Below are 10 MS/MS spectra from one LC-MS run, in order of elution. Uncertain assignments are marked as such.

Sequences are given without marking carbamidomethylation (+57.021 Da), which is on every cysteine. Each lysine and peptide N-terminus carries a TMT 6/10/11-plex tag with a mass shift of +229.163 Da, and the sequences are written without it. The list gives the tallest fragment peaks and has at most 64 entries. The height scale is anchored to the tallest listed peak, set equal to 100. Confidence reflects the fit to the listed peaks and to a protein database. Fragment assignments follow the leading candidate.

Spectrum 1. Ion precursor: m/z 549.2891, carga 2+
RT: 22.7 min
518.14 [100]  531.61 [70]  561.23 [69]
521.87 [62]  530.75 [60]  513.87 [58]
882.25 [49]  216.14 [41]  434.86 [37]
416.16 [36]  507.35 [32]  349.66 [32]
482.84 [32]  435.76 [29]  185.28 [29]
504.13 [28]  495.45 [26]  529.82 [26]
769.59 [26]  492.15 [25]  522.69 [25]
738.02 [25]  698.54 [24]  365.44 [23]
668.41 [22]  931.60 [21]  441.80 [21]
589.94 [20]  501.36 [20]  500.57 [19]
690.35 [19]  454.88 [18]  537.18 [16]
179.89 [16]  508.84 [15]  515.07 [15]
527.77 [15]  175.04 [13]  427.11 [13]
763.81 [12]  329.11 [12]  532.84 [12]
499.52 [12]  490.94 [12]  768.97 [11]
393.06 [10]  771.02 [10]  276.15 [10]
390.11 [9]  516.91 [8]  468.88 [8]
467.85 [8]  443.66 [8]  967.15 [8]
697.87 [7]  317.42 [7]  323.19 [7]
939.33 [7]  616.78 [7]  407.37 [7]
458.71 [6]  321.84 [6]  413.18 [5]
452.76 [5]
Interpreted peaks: -
Top candidate: no peptide assigned

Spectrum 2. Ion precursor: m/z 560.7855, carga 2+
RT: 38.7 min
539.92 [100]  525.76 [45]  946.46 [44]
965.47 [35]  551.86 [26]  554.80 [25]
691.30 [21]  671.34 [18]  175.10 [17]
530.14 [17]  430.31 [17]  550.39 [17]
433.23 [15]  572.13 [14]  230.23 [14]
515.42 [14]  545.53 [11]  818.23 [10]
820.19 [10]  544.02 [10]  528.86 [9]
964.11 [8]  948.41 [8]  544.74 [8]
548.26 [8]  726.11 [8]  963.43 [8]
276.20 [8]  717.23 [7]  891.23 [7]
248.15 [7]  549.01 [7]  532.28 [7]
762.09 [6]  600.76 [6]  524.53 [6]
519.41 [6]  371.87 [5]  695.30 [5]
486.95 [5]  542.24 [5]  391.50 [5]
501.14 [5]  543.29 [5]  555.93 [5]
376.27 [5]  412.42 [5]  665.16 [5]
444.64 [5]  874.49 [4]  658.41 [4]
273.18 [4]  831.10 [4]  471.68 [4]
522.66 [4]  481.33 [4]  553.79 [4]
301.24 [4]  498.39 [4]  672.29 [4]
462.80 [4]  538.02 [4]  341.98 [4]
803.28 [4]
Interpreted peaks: y1 (175.10) | y6 (691.30) | b1 (301.24) | b2 (430.31) | b5 (671.34) | b7 (946.46) | y3-NH3 (433.23) | y4-NH3 (532.28) | y7-NH3 (803.28) | p-H2O++ (551.86) | b5 isotope (672.29)
Top candidate: AEAAVCDR (prob. 0.95)
Protein match: Long chain acyl-CoA synthetase 7 (PAPYR_3713, A0ABQ8ULD1)

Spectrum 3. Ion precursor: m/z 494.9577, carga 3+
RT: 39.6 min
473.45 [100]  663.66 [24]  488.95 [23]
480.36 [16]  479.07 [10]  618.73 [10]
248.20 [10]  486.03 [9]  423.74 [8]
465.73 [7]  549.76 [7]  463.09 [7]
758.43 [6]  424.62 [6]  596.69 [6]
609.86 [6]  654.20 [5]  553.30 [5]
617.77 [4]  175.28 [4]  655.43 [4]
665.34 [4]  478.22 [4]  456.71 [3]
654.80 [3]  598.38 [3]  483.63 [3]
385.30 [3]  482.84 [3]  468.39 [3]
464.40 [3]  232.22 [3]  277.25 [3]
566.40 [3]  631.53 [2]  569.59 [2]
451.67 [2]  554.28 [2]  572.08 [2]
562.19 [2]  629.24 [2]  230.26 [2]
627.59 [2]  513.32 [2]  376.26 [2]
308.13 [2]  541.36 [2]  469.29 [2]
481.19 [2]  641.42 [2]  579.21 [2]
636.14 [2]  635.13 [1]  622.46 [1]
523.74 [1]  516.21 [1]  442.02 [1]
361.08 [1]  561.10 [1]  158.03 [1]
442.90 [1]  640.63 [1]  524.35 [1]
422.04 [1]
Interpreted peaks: y1 (175.28) | y3 (385.30) | y5 (553.30) | b10++ (598.38) | p-H2O+++ (488.95) | y5 isotope (554.28)
Top candidate: RATPTSSPAPIR (prob. 0.90)
Protein match: Alpha-1,4 glucan phosphorylase (PAPYR_3115, A0ABQ8UUU0)

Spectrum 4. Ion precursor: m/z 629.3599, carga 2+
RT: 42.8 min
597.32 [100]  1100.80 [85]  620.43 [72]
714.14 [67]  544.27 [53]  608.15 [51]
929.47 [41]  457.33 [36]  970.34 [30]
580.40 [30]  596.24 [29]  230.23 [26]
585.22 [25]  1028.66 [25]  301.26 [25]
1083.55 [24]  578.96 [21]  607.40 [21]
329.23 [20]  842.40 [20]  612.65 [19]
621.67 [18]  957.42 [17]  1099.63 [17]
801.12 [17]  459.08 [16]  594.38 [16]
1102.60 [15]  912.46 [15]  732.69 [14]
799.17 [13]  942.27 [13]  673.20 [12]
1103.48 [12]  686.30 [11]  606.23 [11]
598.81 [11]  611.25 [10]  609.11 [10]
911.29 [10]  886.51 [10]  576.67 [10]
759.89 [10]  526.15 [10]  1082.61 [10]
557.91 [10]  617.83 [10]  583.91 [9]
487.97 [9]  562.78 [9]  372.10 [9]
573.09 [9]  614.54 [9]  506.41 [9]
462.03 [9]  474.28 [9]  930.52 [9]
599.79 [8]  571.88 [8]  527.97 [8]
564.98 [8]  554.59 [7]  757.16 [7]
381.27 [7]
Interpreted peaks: y5 (544.27) | y6 (673.20) | y8 (929.47) | b1 (329.23) | b2 (457.33) | b3 (585.22) | b4 (714.14) | b8 (1083.55) | y8-NH3 (912.46) | a1 (301.26) | p-H2O++ (620.43) | y8 isotope (930.52)
Top candidate: VQQELNAAR (prob. 0.75) / none of these (prob. 0.25)

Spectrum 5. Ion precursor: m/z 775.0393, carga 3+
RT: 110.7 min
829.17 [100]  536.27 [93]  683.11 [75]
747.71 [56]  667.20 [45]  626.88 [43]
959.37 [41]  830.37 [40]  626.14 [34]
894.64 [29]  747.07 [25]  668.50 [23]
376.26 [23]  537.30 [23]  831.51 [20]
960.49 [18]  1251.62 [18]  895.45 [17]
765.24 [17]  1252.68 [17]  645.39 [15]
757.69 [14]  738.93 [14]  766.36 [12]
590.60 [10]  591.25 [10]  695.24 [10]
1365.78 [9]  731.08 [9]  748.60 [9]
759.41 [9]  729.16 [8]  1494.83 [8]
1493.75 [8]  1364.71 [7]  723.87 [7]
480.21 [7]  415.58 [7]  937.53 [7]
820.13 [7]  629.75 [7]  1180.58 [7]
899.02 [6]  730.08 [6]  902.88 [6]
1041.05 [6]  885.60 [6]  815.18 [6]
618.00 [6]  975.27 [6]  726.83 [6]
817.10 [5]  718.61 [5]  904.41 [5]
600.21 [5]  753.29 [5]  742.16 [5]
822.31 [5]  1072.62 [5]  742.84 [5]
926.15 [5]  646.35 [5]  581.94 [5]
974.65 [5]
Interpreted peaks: -
Top candidate: unassigned

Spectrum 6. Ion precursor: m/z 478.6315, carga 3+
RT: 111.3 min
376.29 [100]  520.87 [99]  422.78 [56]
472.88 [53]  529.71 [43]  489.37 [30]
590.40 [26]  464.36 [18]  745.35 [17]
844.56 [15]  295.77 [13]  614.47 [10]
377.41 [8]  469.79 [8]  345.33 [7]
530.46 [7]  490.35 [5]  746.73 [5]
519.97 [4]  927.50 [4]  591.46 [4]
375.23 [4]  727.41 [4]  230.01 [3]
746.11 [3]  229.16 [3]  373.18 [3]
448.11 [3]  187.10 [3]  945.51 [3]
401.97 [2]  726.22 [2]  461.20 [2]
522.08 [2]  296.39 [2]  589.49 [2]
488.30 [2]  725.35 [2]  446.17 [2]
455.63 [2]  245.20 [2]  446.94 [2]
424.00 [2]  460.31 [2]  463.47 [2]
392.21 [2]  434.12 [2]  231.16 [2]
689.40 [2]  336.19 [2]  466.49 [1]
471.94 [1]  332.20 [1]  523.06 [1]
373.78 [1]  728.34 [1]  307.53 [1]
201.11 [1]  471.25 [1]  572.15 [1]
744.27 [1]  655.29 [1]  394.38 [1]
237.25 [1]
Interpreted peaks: y1 (376.29) | y2 (489.37) | y3 (590.40) | y3++ (295.77) | y4++ (345.33) | b4 (614.47) | b5 (745.35) | b5++ (373.18) | b6 (844.56) | b6++ (422.78) | b7 (945.51) | b8++ (529.71) | b5-H2O (727.41) | b7-H2O (927.50) | b7-H2O++ (464.36) | b8-H2O++ (520.87) | p-H2O+++ (472.88) | y1 isotope (377.41) | y2 isotope (490.35) | y3 isotope (591.46) | b5-H2O isotope (728.34)
Top candidate: LEAAMVTLK (prob. 0.95)
Protein match: Protein kinase domain-containing protein (PAPYR_5053, A0ABQ8UNV1)

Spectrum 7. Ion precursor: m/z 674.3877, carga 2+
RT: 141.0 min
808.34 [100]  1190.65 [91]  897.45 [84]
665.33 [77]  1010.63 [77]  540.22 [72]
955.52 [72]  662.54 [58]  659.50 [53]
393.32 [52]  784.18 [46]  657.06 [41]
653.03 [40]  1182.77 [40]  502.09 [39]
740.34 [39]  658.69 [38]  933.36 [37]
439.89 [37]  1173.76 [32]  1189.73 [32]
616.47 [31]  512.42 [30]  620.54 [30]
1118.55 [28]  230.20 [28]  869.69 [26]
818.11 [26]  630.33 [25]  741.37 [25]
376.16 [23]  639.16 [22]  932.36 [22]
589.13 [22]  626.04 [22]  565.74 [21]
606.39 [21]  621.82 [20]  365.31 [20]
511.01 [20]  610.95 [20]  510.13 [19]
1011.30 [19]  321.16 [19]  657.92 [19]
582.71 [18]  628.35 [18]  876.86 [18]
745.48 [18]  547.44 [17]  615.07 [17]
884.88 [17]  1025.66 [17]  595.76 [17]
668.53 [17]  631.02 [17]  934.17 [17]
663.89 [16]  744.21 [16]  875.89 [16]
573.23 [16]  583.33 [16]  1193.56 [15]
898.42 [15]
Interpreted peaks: y6 (808.34) | y7 (955.52) | b1 (393.32) | b2 (540.22) | b5 (897.45) | b6 (1010.63) | b7 (1173.76) | y2-NH3 (321.16) | a1 (365.31) | a2 (512.42) | p-H2O++ (665.33) | b5 isotope (898.42)
Top candidate: YFPFLLYR (prob. 0.90)
Protein match: Uncharacterized protein (PAPYR_6763, A0ABQ8UEP7)

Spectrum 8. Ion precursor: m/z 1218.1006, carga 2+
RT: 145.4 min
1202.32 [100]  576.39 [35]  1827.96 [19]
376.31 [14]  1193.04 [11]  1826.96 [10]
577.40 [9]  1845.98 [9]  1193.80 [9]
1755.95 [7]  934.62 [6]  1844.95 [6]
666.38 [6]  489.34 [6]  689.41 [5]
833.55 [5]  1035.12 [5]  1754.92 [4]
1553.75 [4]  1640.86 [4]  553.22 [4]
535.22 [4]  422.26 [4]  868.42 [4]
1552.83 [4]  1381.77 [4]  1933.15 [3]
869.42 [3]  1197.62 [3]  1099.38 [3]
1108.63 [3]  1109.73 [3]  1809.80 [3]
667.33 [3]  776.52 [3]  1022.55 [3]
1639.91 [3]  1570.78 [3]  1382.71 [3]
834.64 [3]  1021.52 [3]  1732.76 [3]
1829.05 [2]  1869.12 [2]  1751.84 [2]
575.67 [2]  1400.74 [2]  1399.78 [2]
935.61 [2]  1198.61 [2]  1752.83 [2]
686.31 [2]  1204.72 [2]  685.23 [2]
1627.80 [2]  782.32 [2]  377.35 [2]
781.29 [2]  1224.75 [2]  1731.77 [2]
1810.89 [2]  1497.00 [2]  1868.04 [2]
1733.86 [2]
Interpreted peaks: -
Top candidate: no peptide assigned

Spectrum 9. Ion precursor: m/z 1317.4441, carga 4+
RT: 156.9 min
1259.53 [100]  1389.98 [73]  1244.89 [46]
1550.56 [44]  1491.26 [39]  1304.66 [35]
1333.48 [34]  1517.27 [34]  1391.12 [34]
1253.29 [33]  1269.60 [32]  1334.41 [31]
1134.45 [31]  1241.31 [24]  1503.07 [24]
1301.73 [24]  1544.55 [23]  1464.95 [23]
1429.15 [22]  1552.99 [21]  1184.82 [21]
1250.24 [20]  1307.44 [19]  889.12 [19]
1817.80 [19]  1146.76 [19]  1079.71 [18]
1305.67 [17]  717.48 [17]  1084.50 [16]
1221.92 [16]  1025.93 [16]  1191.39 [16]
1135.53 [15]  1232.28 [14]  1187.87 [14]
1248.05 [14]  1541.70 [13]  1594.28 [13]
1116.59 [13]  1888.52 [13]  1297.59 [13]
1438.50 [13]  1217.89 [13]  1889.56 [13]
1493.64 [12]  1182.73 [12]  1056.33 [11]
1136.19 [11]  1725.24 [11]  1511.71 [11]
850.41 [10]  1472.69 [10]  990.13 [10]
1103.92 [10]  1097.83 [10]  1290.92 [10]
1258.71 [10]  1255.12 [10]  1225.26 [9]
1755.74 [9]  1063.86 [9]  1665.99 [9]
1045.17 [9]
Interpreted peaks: -
Top candidate: no reliable match

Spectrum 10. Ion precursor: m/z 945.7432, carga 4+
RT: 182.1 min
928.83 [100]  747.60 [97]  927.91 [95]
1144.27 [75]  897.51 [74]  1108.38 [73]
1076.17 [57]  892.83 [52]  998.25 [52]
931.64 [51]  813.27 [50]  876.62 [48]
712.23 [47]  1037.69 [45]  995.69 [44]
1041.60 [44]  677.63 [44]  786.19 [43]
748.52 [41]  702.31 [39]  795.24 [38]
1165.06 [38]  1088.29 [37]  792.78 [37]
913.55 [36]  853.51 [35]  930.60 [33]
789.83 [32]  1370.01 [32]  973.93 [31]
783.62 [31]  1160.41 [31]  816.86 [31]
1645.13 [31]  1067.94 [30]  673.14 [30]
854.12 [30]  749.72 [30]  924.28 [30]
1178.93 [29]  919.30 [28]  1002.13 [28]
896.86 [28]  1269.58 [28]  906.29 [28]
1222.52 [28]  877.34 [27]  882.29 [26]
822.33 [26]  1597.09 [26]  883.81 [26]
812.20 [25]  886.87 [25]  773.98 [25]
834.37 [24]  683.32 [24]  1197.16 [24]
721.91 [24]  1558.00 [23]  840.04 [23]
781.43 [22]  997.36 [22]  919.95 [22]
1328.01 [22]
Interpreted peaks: -
Top candidate: no reliable match

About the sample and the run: The sample derives from Paratrimastix pyriformis. Experimental condition: material: cells; tmt channels: differential centrifugation subcellular fractions (LOPIT). The proteins had been digested by trypsin. Tandem mass spectra were obtained on Orbitrap Fusion by means of CID fragmentation. Fragment masses are of low resolution, good to about 0.5 m/z.